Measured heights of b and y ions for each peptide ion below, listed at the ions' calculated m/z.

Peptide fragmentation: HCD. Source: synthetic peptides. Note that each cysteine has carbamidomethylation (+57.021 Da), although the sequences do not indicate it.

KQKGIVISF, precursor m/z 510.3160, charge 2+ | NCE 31
```text
(166.086 46) y1
(253.118 100) y2
(257.161 4) b2
(327.719 6) b6²⁺
(366.202 6) y3
(384.261 10) b7²⁺
(385.256 5) b3
(427.777 9) b8²⁺
(465.271 1) y4
(555.361 14) b5
(654.430 36) b6
(763.471 3) y7
(767.514 43) b7
(854.546 9) b8
(891.530 2) y8
```

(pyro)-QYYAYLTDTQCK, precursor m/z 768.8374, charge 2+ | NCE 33
```text
(147.113 7) y1
(275.103 2) b2
(307.143 27) y2
(435.202 8) y3
(438.166 100) b3
(509.203 60) b4
(536.250 22) y4
(651.277 20) y5
(672.266 7) b5
(752.324 55) y6
(865.408 49) y7
(1028.472 27) y8
(1099.509 7) y9
```

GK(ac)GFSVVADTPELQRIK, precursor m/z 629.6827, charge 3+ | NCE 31
```text
(147.113 10) y1
(228.134 45) b2
(260.197 3) y2
(285.156 25) b3
(442.272 19) y7²⁺
(492.795 17) y8²⁺
(544.357 5) y4
(585.828 9) y10²⁺
(618.325 9) b6
(635.362 24) y11²⁺
(657.441 10) y5
(684.896 10) y12²⁺
(728.412 42) y13²⁺
(786.483 4) y6
(801.946 20) y14²⁺
(830.457 100) y15²⁺
(883.536 68) y7
(903.457 4) b9
(984.584 33) y8
(1099.611 30) y9
(1170.648 47) y10
(1269.716 29) y11
```

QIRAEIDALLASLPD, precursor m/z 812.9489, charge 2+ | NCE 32
```text
(231.098 100) y2
(344.182 5) y3
(413.725 4) b7²⁺
(449.243 40) b8²⁺
(505.785 41) b9²⁺
(562.327 14) b10²⁺
(597.846 2) b11²⁺
(598.331 2) b5
(711.415 2) b6
(826.442 11) b7
(897.479 34) b8
(1010.563 58) b9
(1123.647 7) b10
(1194.684 4) b11
(1281.716 11) b12
(1394.800 24) b13
```

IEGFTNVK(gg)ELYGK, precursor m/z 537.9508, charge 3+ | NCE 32
```text
(147.113 18) y1
(204.134 98) y2
(243.134 73) b2
(300.155 11) b3
(367.198 84) y3
(426.235 9) y6²⁺
(447.224 3) b4
(475.769 17) y7²⁺
(480.282 43) y4
(532.790 11) y8²⁺
(548.271 2) b5
(566.785 2) b9²⁺
(583.314 29) y9²⁺
(609.324 85) y5
(656.848 17) y10²⁺
(662.314 10) b6
(685.359 25) y11²⁺
(733.370 3) b12²⁺
(749.880 19) y12²⁺
(761.383 9) b7
(851.462 100) y6
(950.531 32) y7
(1003.521 5) b8
(1064.573 33) y8
(1132.563 3) b9
(1165.621 23) y9
```

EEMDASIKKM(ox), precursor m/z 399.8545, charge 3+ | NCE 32
```text
(166.053 42) y1
(268.167 8) y4²⁺
(294.148 73) y2
(311.683 56) y5²⁺
(347.202 51) y6²⁺
(404.715 78) y7²⁺
(422.243 100) y3
(470.236 24) y8²⁺
(535.327 45) y4
(622.359 86) y5
(693.396 44) y6
(808.423 45) y7
```

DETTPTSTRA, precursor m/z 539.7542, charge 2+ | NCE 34
```text
(245.077 21) b2
(316.672 20) y6²⁺
(346.124 7) b3
(347.204 1) y3
(367.196 2) y7²⁺
(434.236 5) y4
(447.172 2) b4
(535.283 6) y5
(632.336 100) y6
(733.384 14) y7
(834.432 18) y8
```

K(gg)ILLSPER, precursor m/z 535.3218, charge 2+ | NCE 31
```text
(175.119 6) y1
(356.229 10) b2
(401.214 11) y3
(469.313 10) b3
(488.246 27) y4
(582.397 4) b4
(601.330 36) y5
(669.429 3) b5
(714.414 100) y6
(827.499 16) y7
```